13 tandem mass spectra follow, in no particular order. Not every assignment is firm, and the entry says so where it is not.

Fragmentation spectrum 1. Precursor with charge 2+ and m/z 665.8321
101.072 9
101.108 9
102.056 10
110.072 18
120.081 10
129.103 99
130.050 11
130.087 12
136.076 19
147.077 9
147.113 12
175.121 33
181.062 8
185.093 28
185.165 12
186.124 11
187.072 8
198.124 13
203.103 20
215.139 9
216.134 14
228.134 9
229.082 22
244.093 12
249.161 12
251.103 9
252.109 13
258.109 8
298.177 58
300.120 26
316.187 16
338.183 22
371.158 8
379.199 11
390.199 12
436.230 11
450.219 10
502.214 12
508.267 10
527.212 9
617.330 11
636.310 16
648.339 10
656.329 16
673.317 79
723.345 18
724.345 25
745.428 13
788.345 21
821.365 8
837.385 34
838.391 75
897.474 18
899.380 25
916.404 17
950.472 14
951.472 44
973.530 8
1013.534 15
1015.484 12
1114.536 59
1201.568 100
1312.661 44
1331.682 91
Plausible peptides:
#1 TTLVQDPADNEK | 0.99
Molecular formula: C55H91N15O23
Protein: Uncharacterized protein (SMACR_01282, A0A8S8ZXI4)
Protein positions: 627-638
Peptide ends: one end was not made by the enzyme
Assignments: y1 (147.11), y3 (390.20), y6 (673.32), y7 (788.35), y8 (916.40), b2 (203.10), b3 (316.19), y1-H2O (129.10), y1-NH3 (130.09), y8-NH3 (899.38), b2-H2O (185.09), b3-H2O (298.18), PADNE internal (527.21), imm Q (101.07), imm K (101.11), imm E (102.06)

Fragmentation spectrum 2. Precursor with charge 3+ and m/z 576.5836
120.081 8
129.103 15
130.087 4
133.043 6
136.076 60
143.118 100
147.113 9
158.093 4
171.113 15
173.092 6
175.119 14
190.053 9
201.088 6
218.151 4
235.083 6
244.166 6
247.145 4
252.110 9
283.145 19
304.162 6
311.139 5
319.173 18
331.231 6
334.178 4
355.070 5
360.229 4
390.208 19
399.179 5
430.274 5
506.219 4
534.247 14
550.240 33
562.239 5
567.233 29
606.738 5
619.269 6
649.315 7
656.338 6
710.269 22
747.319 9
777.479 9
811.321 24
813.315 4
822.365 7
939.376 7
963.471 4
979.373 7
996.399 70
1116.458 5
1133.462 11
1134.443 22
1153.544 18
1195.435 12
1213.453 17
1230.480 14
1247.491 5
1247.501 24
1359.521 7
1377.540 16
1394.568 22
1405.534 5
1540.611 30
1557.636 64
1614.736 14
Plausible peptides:
#1 GIYFNHGQTC(+57.02)C(+57.02)AGSR | 0.99
Molecular formula: C71H106N24O23S2
Protein: Aldehyde dehydrogenase (SMACR_08869, A0A8S8ZEQ2)
Protein positions: 291-305
Peptide ends: one end was not made by the enzyme
Assignments: y1 (175.12), y3 (319.17), y4 (390.21), y5 (550.24), y6 (710.27), y7 (811.32), y8 (939.38), y9 (996.40), y10 (1133.46), y10++ (567.23), y11 (1247.50), y12 (1394.57), y13 (1557.64), b2 (171.11), b3 (334.18), y1-NH3 (158.09), y9-NH3 (979.37), y11-NH3 (1230.48), y12-NH3 (1377.54), y13-NH3 (1540.61), a2 (143.12), NH internal (252.11), YF-CO internal (283.15), YF internal (311.14), FNH internal (399.18), YFNH internal (562.24), imm F (120.08), imm C(cam) (133.04), imm Y (136.08)

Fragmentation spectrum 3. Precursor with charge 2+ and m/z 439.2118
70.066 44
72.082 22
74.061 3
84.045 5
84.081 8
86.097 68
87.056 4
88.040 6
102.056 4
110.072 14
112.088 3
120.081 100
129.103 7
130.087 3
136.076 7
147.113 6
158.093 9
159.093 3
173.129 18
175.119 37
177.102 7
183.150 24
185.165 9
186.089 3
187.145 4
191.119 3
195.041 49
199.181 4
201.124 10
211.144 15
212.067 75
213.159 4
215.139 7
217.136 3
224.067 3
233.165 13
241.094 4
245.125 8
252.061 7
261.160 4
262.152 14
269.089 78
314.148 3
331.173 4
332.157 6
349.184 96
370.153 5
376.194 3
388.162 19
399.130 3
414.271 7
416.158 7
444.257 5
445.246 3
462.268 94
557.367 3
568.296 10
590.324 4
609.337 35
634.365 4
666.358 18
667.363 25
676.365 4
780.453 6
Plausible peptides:
#1 N(-17.03)NGFISSR | 0.40
#2 NN(-17.03)GFISSR | 0.35
#3 something unlisted | 0.25
Same sequence; the site is what is uncertain.
Assignments for the leading candidate: y1 (175.12), y2 (262.15), y3 (349.18), y4 (462.27), y5 (609.34), y6 (666.36), b2 (212.07), b3 (269.09), b4 (416.16), y1-NH3 (158.09), y2-NH3 (245.13), y3-H2O (331.17), y3-NH3 (332.16), y4-H2O (444.26), y4-NH3 (445.25), b2-NH3 (195.04), b3-NH3 (252.06), b4-NH3 (399.13), a3 (241.09), a4 (388.16), IS-CO internal (173.13), IS internal (201.12), FI-CO internal (233.17), FI internal (261.16), imm L/I (86.10), imm N (87.06), imm R-NH3 (112.09), imm F (120.08)

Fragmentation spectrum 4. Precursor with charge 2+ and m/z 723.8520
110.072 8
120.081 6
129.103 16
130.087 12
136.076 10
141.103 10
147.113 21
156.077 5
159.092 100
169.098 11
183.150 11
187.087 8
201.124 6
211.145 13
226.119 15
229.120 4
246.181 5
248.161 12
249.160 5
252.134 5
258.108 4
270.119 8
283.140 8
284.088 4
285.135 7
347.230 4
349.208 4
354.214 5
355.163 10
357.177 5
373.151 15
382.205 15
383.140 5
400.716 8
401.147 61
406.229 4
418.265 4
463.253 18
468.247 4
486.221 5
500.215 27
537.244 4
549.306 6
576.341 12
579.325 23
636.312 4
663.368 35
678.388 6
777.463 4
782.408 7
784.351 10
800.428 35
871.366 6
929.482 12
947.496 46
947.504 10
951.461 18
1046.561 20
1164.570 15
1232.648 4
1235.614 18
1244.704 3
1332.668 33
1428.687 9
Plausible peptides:
#1 (+27.99)-GEWVFHSIGGTTK | 0.90
Molecular formula: C66H95N17O20
Protein: Biotin carboxylase (SMACR_09567, A0A8S8ZG96)
Protein positions: 1483-1495
Assignments: y1 (147.11), y2 (248.16), y3 (349.21), y4 (406.23), y5 (463.25), y6 (576.34), y7 (663.37), y8 (800.43), y8++ (400.72), y9 (947.50), y10 (1046.56), y11 (1232.65), b3 (401.15), b4 (500.22), b6 (784.35), y1-H2O (129.10), y1-NH3 (130.09), y9-H2O (929.48), b3-H2O (383.14), a3 (373.15), SI internal (201.12), FH internal (285.14), imm H (110.07), imm F (120.08), imm W (159.09)

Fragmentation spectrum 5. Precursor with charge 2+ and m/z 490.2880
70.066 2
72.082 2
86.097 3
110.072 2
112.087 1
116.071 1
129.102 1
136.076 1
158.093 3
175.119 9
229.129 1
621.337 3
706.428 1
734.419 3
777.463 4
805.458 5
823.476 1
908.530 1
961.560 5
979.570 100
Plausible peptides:
#1 KELLVAIR plus a potassium ion in place of a proton (+37.956 Da), site not determined | 0.40
#2 something unlisted | 0.60
Assignments: y1 (175.12), b5 (621.34), b7 (805.46), y1-NH3 (158.09), a7 (777.46), precursor (979.57), imm V (72.08), imm L/I (86.10), imm R-NH3 (112.09)

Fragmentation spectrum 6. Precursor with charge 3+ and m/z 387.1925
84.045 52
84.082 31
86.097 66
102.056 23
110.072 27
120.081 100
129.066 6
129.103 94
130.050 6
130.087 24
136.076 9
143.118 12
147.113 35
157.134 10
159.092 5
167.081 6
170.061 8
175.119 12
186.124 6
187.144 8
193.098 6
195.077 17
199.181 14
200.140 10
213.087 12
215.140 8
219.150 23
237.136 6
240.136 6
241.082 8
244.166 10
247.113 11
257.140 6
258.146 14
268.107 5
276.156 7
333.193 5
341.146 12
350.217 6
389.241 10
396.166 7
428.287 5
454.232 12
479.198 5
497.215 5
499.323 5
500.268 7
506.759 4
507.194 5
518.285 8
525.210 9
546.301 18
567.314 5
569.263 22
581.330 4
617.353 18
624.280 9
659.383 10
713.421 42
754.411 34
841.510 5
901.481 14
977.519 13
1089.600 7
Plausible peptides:
#1 EEFHVELEK | 0.99
Molecular formula: C52H78N12O18
Protein: Pyruvate carboxylase (SMACR_05967, A0A8S8ZUM7)
Protein positions: 1015-1023
Peptide ends: one end was not made by the enzyme
Assignments: y1 (147.11), y2 (276.16), y3 (389.24), y4 (518.29), y5 (617.35), y6 (754.41), y7 (901.48), y1-H2O (129.10), y1-NH3 (130.09), y2-H2O (258.15), y4-H2O (500.27), y8-H2O++ (506.76), b2-H2O (241.08), b4-H2O (525.21), b5-H2O (624.28), a1 (102.06), HV internal (237.14), imm E-H2O (84.05), imm K-NH3 (84.08), imm L/I (86.10), imm H (110.07), imm F (120.08)

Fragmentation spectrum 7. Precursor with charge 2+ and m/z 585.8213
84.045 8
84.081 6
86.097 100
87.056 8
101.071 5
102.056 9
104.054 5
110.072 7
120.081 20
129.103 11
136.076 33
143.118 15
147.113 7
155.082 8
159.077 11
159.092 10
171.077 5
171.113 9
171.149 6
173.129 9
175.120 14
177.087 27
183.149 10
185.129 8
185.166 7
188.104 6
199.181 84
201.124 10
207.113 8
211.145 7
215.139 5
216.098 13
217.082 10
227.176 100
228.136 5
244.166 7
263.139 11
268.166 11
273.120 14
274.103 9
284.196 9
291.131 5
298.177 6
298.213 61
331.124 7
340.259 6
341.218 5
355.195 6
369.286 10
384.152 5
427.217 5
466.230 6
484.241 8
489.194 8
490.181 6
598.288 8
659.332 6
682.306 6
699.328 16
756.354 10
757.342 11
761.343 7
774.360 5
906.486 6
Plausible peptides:
#1 LLAVGPLSENTG | 0.75
#2 something unlisted | 0.25
Assignments: y2 (177.09), y3 (291.13), y8 (774.36), b2 (227.18), b3 (298.21), y2-H2O (159.08), y3-H2O (273.12), y3-NH3 (274.10), y5-H2O (489.19), y5-NH3 (490.18), y7-H2O (699.33), y8-H2O (756.35), y8-NH3 (757.34), a2 (199.18), AV-CO internal (143.12), GP internal (155.08), AV internal (171.11), LS-CO internal (173.13), PL-CO internal (183.15), LA internal (185.13), NT-CO internal (188.10), LS internal (201.12), PL internal (211.15), NT internal (216.10), SE internal (217.08), AVG internal (228.14), GPL internal (268.17), LAV internal (284.20), PLS internal (298.18), SEN internal (331.12), LAVG internal (341.22), PLSE internal (427.22), imm E-H2O (84.05), imm L/I (86.10), imm N (87.06), imm E (102.06)

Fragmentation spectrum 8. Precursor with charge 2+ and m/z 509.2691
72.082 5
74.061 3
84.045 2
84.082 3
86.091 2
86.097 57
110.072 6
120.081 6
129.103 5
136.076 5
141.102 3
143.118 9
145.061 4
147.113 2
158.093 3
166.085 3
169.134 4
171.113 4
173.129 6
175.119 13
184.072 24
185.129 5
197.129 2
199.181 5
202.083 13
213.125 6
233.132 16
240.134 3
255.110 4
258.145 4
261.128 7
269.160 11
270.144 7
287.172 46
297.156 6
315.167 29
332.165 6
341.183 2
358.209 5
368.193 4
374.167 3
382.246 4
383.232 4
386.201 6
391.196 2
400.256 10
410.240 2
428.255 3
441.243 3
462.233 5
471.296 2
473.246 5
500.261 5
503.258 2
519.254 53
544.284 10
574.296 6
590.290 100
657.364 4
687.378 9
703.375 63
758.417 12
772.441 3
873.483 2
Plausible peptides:
#1 GSGLIAGATS(+27.99)R | 0.55
#2 GSGLIAGAT(+27.99)SR | 0.30
Same sequence; the site is what is uncertain.
Protein: Biotin carboxylase (SMACR_09567, A0A8S8ZG96)
Protein positions: 1730-1740
Assignments for the leading candidate: y1 (175.12), y3 (391.20), y4 (462.23), y5 (519.25), y6 (590.29), y7 (703.38), y9 (873.48), b2 (145.06), b3 (202.08), b4 (315.17), b5 (428.26), y1-NH3 (158.09), y3-NH3 (374.17), b3-H2O (184.07), b4-H2O (297.16), b5-H2O (410.24), a4 (287.17), a5 (400.26), precursor-H2O++ (500.26), GL-CO internal (143.12), GL internal (171.11), IA internal (185.13), SGL-H2O internal (240.13), SGL internal (258.15), imm T (74.06), imm L/I (86.10)

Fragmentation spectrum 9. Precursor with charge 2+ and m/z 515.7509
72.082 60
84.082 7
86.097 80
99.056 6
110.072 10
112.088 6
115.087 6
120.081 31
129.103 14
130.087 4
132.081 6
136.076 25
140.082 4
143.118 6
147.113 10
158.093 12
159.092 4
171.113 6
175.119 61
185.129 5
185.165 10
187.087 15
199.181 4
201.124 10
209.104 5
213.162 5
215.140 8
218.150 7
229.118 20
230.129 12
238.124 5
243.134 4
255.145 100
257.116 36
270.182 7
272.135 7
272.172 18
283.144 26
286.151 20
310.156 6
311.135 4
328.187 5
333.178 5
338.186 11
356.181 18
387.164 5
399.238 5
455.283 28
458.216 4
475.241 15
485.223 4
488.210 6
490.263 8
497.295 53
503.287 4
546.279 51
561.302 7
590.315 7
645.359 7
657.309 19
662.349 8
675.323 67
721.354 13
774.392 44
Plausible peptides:
#1 (+27.99)-DIVEAHYR | 0.85
#2 something unlisted | 0.15
Molecular formula: C45H67N13O15
Protein: Glutamine synthetase (SMACR_09041, A0A8S8ZJC2)
Protein positions: 177-184
Assignments: y1 (175.12), y2 (338.19), y3 (475.24), y4 (546.28), y5 (675.32), y6 (774.39), b2 (257.12), b3 (356.18), b4 (485.22), y1-NH3 (158.09), y3-NH3 (458.22), y5-H2O (657.31), a2 (229.12), a3 (328.19), IV-CO internal (185.17), AH internal (209.10), IV internal (213.16), imm V (72.08), imm L/I (86.10), imm H (110.07), imm R-NH3 (112.09), imm Y (136.08)

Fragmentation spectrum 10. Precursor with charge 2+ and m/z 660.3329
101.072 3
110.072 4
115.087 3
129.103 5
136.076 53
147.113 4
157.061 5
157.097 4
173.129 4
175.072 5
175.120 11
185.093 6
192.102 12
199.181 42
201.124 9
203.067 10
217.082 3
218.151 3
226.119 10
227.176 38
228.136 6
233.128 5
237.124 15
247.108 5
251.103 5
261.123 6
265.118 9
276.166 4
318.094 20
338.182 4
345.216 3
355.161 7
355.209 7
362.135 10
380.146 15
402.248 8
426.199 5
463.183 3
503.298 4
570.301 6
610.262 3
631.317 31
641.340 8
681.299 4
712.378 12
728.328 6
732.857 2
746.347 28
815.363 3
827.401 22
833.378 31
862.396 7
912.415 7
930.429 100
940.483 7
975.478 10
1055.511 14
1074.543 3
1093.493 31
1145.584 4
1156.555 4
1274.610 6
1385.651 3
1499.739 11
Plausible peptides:
#1 IIYPSN(+0.98)GGDNIR | 0.99
Molecular formula: C57H90N16O20
Protein: NADP-dependent oxidoreductase domain-containing protein (SMACR_09251, A0A8S8ZJJ8)
Protein positions: 120-131
Assignments: y1 (175.12), y3 (402.25), y6 (631.32), y7 (746.35), y8 (833.38), y9 (930.43), y10 (1093.49), b2 (227.18), y7-H2O (728.33), y8-H2O (815.36), y9-H2O (912.42), a2 (199.18), PS-CO internal (157.10), SN(+0.98)-CO internal (175.07), PS internal (185.09), SN(+0.98) internal (203.07), NI internal (228.14), YP-CO internal (233.13), YP internal (261.12), YPSN(+0.98) internal (463.18), imm Y (136.08)

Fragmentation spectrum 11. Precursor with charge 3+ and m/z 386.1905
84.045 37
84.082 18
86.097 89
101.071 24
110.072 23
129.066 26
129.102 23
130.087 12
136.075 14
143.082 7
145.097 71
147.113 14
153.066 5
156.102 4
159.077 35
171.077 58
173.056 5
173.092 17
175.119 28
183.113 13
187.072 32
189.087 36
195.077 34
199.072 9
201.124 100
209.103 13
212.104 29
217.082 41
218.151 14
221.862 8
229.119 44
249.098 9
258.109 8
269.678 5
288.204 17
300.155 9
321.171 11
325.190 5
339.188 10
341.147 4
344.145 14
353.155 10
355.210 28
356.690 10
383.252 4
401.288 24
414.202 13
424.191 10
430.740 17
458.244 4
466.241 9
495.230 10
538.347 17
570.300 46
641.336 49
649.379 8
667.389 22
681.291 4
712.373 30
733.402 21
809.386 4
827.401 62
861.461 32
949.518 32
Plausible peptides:
#1 TDIDAASQHAK | 0.99
Molecular formula: C47H77N15O19
Protein: Uncharacterized protein (SMACR_01282, A0A8S8ZXI4)
Protein positions: 84-94
Peptide ends: one end was not made by the enzyme
Assignments: y1 (147.11), y2 (218.15), y3 (355.21), y5 (570.30), y6 (641.34), y6++ (321.17), y7 (712.37), y7++ (356.69), y8 (827.40), y8++ (414.20), b2 (217.08), y1-H2O (129.10), y1-NH3 (130.09), y2-NH3 (201.12), y4-NH3 (466.24), y8-H2O (809.39), b2-H2O (199.07), a2 (189.09), AA internal (143.08), AS internal (159.08), DA internal (187.07), HA internal (209.10), DI internal (229.12), DAA internal (258.11), IDA internal (300.16), DID internal (344.15), SQH internal (353.16), ASQH internal (424.19), imm Q-NH3 (84.05), imm K-NH3 (84.08), imm L/I (86.10), imm Q (101.07), imm H (110.07)

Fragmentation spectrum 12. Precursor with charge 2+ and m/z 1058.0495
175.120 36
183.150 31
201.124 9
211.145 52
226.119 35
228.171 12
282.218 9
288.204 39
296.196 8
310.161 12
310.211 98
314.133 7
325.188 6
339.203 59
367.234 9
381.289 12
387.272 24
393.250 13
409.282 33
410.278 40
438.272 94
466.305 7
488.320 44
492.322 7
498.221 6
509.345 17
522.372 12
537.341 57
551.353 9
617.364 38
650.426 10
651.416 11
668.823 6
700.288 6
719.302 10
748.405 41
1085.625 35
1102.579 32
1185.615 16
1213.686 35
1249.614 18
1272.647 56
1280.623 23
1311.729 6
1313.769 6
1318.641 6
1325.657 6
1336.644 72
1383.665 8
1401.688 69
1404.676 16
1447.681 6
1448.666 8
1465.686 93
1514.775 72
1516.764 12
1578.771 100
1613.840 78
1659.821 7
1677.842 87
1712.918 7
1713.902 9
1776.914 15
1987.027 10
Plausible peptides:
#1 GAPLVVIESM(+15.99)K(+226.08)METVIR | 0.90
Molecular formula: C92H159N23O27S3
Protein: Uncharacterized protein (SMACR_01282, A0A8S8ZXI4)
Protein positions: 693-709
Assignments: y1 (175.12), y2 (288.20), y3 (387.27), y4 (488.32), y5 (617.36), y6 (748.41), y7 (1102.58), y8 (1249.61), y9 (1336.64), y9++ (668.82), y10 (1465.69), y11 (1578.77), y12 (1677.84), y13 (1776.91), b3 (226.12), b4 (339.20), b5 (438.27), b6 (537.34), b7 (650.43), y8-CH4SO (1185.62), y9-CH4SO (1272.65), y9-H2O (1318.64), y10-CH4SO (1401.69), y10-H2O (1447.68), y10-NH3 (1448.67), y11-CH4SO (1514.78), y12-CH4SO (1613.84), y12-H2O (1659.82), y13-CH4SO (1712.92), a5 (410.28), a6 (509.35), PL-CO internal (183.15), TV internal (201.12), PL internal (211.15), PLV internal (310.21), PLVV internal (409.28)

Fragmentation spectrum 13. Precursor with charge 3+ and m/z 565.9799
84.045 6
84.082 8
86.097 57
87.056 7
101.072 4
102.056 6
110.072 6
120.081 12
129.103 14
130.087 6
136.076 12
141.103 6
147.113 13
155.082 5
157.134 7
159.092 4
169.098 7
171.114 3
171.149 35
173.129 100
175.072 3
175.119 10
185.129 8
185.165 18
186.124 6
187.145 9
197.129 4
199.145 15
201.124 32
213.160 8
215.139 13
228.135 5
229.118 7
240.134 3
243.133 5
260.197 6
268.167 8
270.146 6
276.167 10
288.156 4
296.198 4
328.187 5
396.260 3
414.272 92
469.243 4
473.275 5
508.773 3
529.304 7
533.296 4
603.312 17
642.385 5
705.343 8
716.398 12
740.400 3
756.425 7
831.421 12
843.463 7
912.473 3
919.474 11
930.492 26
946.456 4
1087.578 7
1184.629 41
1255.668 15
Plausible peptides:
#1 VVEIAPAK(+57.02)DLPTETR | 0.90
Molecular formula: C74H126N20O25
Protein: Pyruvate carboxylase (SMACR_05967, A0A8S8ZUM7)
Protein positions: 261-275
Assignments: y1 (175.12), y2 (276.17), y5 (603.31), y6 (716.40), y7 (831.42), y8++ (508.77), y9 (1087.58), y10 (1184.63), y11 (1255.67), b2 (199.15), b3 (328.19), y13-H2O++ (740.40), a2 (171.15), APA internal (240.13), PAK(+57.02)D internal (469.24), imm E-H2O (84.05), imm L/I (86.10), imm E (102.06)

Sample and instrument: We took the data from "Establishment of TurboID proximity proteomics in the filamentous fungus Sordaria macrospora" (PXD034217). Organism: Sordaria macrospora. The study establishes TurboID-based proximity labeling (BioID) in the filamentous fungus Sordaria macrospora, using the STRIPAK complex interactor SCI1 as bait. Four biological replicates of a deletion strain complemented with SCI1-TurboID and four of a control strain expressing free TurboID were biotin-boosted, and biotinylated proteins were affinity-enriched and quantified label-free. The digestion used trypsin. Acquisition was done on Q Exactive HF. These are deconvoluted peaks, so an ion of higher charge, the precursor included, can appear at its 1+ m/z.